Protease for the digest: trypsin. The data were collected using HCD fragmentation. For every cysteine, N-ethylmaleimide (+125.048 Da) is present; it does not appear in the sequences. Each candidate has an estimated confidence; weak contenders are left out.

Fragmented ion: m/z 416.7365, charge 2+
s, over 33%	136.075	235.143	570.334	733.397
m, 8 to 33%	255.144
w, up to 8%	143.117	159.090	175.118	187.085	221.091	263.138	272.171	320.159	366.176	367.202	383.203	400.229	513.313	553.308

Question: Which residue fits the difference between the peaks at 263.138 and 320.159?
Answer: Difference 57.021, in line with glycine (G) (residue mass 57.021).

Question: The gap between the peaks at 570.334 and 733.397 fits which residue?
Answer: The interval measures 163.063 and matches tyrosine (Y), residue mass 163.063.

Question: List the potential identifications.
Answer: VYGLQPR (99%)

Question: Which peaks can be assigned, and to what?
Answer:
m/z 136.08: imm. Y
m/z 175.12: y1
m/z 221.09: YG internal
m/z 235.14: a2
m/z 255.14: y2-NH3
m/z 263.14: b2
m/z 272.17: y2
m/z 320.16: b3
m/z 367.20: y6^2
m/z 383.20: y3-NH3
m/z 400.23: y3
m/z 513.31: y4
m/z 553.31: y5-NH3
m/z 570.33: y5
m/z 733.40: y6

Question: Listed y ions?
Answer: y1, y2, y3, y4, y5 and y6.